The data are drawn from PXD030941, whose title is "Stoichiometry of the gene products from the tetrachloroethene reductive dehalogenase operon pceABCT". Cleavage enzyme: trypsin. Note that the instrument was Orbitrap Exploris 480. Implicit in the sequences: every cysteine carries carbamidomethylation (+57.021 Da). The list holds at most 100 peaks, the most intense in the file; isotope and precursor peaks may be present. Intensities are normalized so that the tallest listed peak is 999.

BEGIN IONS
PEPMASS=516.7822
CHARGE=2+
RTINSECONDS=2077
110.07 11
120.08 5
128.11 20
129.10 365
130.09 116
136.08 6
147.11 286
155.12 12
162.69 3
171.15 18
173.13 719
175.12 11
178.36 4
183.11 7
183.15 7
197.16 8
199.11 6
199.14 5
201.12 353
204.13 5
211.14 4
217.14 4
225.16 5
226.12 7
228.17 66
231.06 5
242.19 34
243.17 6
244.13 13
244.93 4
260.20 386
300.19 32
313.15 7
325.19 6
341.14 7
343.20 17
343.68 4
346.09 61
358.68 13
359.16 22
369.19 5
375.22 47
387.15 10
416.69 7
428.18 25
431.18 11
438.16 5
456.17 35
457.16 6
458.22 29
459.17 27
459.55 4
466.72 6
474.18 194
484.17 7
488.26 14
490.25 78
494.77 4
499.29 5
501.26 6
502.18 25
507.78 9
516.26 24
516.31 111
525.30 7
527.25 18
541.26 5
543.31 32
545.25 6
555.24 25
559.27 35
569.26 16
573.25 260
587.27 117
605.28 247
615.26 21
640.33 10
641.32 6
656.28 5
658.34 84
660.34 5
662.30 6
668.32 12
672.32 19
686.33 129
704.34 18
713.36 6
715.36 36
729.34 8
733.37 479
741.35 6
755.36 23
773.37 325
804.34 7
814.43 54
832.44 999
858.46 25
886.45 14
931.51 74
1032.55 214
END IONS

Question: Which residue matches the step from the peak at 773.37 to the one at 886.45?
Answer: Delta = 113.08; match: leucine or isoleucine (L/I) (residue mass 113.08).

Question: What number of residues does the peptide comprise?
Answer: A total of 9 residues.

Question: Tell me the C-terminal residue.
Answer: Lysine, written K.

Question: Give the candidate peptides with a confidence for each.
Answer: TVVKDDDIK
Confidence: 99%

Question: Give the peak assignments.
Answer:
  147.11 y1
  260.20 y2
  375.22 y3
  490.25 y4
  605.28 y5
  733.37 y6
  832.44 y7
  931.51 y8
  201.12 b2
  300.19 b3
  543.31 b5
  658.34 b6
  773.37 b7
  886.45 b8
  129.10 y1-H2O
  130.09 y1-NH3
  242.19 y2-H2O
  243.17 y2-NH3
  587.27 y5-H2O
  715.36 y6-H2O
  358.68 y6-NH3++
  814.43 y7-H2O
  183.11 b2-H2O
  525.30 b5-H2O
  640.33 b6-H2O
  641.32 b6-NH3
  755.36 b7-H2O
  173.13 a2
  858.46 a8
  507.78 prec-H2O++
  1032.55 prec
  171.15 int VV-CO
  199.14 int VV
  228.17 int VK
  231.06 int DD
  244.13 int KD
  343.20 int VKD
  346.09 int DDD
  359.16 int KDD
  458.22 int VKDD
  459.17 int DDDI
  474.18 int KDDD

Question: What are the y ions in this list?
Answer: y1, y2, y3, y4, y5, y6, y7 and y8.

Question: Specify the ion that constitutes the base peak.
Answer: m/z 832.44 corresponds to y7, i.e. the last 7 residues (VKDDDIK), charge 1+.

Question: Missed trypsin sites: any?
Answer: 1, on the C-terminal side of K4.

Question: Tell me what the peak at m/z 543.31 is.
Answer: Assignment for m/z 543.31: b5, i.e. the first 5 residues (TVVKD), charge 1+.